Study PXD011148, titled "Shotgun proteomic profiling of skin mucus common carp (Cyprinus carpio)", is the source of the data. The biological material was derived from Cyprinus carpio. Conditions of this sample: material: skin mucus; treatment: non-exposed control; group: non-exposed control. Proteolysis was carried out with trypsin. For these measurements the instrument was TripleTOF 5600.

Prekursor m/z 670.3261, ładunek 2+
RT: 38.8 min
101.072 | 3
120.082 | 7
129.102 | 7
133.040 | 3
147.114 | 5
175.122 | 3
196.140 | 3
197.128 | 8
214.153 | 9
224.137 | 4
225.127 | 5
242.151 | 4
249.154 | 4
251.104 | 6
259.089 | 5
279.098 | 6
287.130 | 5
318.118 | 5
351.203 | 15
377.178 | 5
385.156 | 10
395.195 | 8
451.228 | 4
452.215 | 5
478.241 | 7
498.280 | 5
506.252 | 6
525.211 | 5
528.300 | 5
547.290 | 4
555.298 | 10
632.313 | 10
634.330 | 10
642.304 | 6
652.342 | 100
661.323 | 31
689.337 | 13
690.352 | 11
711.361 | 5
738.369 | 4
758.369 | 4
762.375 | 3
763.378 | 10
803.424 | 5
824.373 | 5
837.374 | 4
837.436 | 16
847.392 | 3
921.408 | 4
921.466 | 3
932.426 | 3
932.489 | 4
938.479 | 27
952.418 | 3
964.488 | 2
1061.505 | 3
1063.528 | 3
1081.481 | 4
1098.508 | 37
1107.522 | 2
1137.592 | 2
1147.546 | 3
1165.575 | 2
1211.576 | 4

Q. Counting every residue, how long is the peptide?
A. 12 amino acid residues.

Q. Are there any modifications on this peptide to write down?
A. Yes. Present: carbamidomethylation on C3.

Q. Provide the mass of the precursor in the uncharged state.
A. Taking the proton mass 1.00728 off the m/z and then multiplying by 2 gives 1338.638 Da.

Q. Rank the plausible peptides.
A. QLC[+57.0215]TGQPGFGFK - confident, 99%

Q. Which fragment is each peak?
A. a(1) at 101.072, immonium F at 120.082, y(1)-H2O at 129.102, y(1) at 147.114, a(2) at 214.153, b(2)-H2O at 224.137, b(2)-NH3 at 225.127, b(2) at 242.151, y(3) at 351.203, b(3)-NH3 at 385.156, y(4) at 498.280, y(5) at 555.298, y(6) at 652.342, precursor-H2O++ at 661.323, y(7)-NH3 at 763.378, b(8)-H2O at 824.373, y(8) at 837.436, y(9) at 938.479, y(10)-NH3 at 1081.481, y(10) at 1098.508, y(11) at 1211.576

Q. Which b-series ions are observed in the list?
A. b2.